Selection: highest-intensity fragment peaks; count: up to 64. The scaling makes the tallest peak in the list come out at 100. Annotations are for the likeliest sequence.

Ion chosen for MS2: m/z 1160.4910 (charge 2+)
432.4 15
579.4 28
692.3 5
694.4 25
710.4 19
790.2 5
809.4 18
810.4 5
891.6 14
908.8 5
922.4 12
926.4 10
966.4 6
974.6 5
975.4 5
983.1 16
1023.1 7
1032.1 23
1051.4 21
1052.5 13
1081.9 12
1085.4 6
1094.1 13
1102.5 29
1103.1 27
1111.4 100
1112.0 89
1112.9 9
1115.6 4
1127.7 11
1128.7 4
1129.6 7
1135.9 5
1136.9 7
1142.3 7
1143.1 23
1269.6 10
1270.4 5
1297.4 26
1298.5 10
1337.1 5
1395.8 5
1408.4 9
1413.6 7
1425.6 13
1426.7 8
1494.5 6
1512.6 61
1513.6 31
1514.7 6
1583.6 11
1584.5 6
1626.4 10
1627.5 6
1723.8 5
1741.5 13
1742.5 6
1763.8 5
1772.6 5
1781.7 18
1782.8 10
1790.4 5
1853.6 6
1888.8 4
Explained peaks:
432.4: y4+
579.4: y5+
694.4: y6+
710.4: b8-H3PO4+
790.2: b8-H2O+
809.4: y7+
810.4: y7+ iso1
891.6: y16++
922.4: y8+
926.4: y17-H3PO4++
983.1: y18-H3PO4++
1032.1: y18++
1051.4: y9+
1052.5: y9+ iso1
1081.9: y19++
1111.4: precursor-H3PO4++
1297.4: y11+
1298.5: y11+ iso1
1413.6: b14-H3PO4+
1425.6: y12+
1426.7: y12+ iso1
1494.5: b14-NH3+
1512.6: y13+
1513.6: y13+ iso1
1583.6: y14+
1584.5: y14+ iso1
1626.4: b15+
1627.5: b15+ iso1
1741.5: b16+
1742.5: b16+ iso1
1763.8: y16-H2O+
1781.7: y16+
1782.8: y16+ iso1
1888.8: b17+
Proposed peptides:
1) ASVNS[Phospho]PTASQMDELDDFSIGR, 98%
PTMs: phosphorylation on S5 | Molecular formula: C92H147N26O40PS | Monoisotopic mass: 2318.9726 Da | Precursor mass error: -2.2 ppm | Stretches of unproven order: A1-S2, N4-S5, P6-T7, M11-D12, S18-R21

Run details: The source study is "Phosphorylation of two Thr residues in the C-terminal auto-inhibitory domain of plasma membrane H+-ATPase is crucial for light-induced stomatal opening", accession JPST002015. The sample analysed here came from Arabidopsis thaliana. Cleaved with trypsin. Tandem mass spectra were obtained on LTQ Orbitrap. MS2 resolution: low (0.5 m/z tolerance).